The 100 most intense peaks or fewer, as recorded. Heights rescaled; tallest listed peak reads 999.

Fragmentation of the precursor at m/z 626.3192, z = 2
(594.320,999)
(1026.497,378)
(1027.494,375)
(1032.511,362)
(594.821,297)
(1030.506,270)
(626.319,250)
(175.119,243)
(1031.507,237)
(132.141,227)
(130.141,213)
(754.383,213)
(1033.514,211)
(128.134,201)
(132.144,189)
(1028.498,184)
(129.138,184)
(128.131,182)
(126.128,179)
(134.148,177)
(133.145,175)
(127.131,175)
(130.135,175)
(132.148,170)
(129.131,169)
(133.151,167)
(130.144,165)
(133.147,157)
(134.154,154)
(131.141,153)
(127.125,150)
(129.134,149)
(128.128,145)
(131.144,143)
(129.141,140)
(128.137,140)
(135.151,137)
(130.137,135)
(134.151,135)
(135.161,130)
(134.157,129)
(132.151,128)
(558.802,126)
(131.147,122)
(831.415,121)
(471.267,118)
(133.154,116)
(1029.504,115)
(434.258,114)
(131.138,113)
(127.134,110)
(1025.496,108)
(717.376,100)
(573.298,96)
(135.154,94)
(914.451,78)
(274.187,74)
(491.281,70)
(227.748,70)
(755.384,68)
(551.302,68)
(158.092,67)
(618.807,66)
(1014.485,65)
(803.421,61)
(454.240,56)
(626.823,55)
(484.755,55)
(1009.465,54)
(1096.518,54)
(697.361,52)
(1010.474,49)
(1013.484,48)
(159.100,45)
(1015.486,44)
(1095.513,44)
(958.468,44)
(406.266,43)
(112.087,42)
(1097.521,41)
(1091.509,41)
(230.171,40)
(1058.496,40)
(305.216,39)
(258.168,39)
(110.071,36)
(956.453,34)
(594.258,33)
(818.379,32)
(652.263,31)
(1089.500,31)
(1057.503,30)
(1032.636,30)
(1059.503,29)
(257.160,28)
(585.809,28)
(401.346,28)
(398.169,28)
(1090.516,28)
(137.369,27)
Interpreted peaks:
* 112.087 = Imm-R-NH3
* 126.128 = tag reporter
* 127.125 = tag reporter
* 127.131 = tag reporter
* 127.134 = tag reporter
* 128.128 = tag reporter
* 128.131 = tag reporter
* 128.134 = tag reporter
* 128.137 = tag reporter
* 129.131 = tag reporter
* 129.134 = tag reporter
* 129.138 = tag reporter
* 129.141 = tag reporter
* 130.135 = tag reporter
* 130.137 = tag reporter
* 130.141 = tag reporter
* 130.144 = tag reporter
* 131.138 = tag reporter
* 131.141 = tag reporter
* 131.144 = tag reporter
* 131.147 = tag reporter
* 132.141 = tag reporter
* 132.144 = tag reporter
* 132.148 = tag reporter
* 132.151 = tag reporter
* 133.145 = tag reporter
* 133.147 = tag reporter
* 133.151 = tag reporter
* 133.154 = tag reporter
* 134.148 = tag reporter
* 134.151 = tag reporter
* 134.154 = tag reporter
* 134.157 = tag reporter
* 135.151 = tag reporter
* 135.154 = tag reporter
* 135.161 = tag reporter
* 158.092 = y_1-NH3
* 175.119 = y_1
* 257.160 = y_2-NH3
* 274.187 = y_2
* 305.216 = tag ion
* 406.266 = a_1
* 434.258 = b_1
* 471.267 = y_4-CH4SO
* 491.281 = b_2
* 594.320 = prec-CH4SO^2+
* 594.821 = prec-CH4SO^2+ isotope
* 626.319 = prec^2+
* 626.823 = prec^2+ isotope
* 697.361 = y_6-CH4SO
* 717.376 = b_4
* 754.383 = y_7-CH4SO
* 755.384 = y_7-CH4SO isotope
* 803.421 = a_5
* 818.379 = y_7
* 831.415 = b_5
* 914.451 = b_6-CH4SO
Proposed peptide: [TMTpro]-EGPENM[Oxidation]VR
Confidence in the match: firm
Mods: a TMTpro tag on the N-terminus and oxidation on M6; Elemental formula: C45[13C]7H87N13[15N]2O18S; Monoisotopic mass: 1250.6250 Da; Precursor error: -0.9 ppm; Backbone bonds with an ion: 6 of 7; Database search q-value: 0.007; Residues the ladder does not order: P3-E4

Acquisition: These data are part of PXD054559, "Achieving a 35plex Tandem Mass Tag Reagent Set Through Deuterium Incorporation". Source species: Homo sapiens. Sample conditions: material: cells. The proteins had been digested by trypsin. Peptide fragmentation: HCD.